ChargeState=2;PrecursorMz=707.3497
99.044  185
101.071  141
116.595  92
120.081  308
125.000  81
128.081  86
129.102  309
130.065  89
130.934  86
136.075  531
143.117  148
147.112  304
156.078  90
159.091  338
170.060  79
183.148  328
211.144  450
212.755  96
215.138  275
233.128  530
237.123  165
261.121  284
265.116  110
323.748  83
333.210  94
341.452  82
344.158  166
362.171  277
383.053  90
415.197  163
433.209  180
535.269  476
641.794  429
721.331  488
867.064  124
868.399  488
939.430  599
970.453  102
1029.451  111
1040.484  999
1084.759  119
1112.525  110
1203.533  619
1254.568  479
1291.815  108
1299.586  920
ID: LPYTAFAN[+0.9840]SDSVK
Reliability: 0.98
Mods: deamidation on N8
Chemical formula: C64H96N14O22
Bonds covered: 8 of 12
Measured neutral mass: 1412.685 Da
Assigned peaks:
* 1040.48 = y10
* 1203.53 = y11
* 939.43 = y9
* 136.08 = imm(Y)
* 233.13 = int PY-CO
* 721.33 = y7
* 868.40 = y8
* 535.27 = y5
* 211.14 = b2
* 641.79 = y12-H2O^2
* 183.15 = a2
* 129.10 = y1-H2O
* 120.08 = imm(F)
* 147.11 = y1
* 261.12 = int PY
* 362.17 = int PYT
* 344.16 = int PYT-H2O
* 237.12 = int YT-CO
* 265.12 = int YT
* 333.21 = y3

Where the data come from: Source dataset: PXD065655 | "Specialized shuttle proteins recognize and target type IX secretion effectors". Origin (species): Flavobacterium johnsoniae. Experimental condition: strain: CJ1827 (streptomycin-resistant derivative of ATCC 17061); material: cell lysate; medium: Casitone Yeast Extract (CYE); extract: anti-GFP co-immunoprecipitation after DSSO cross-linking. Digested with trypsin. Which instrument? Q Exactive Plus. Fragments with a clear isotope pattern were recalculated as singly charged ions.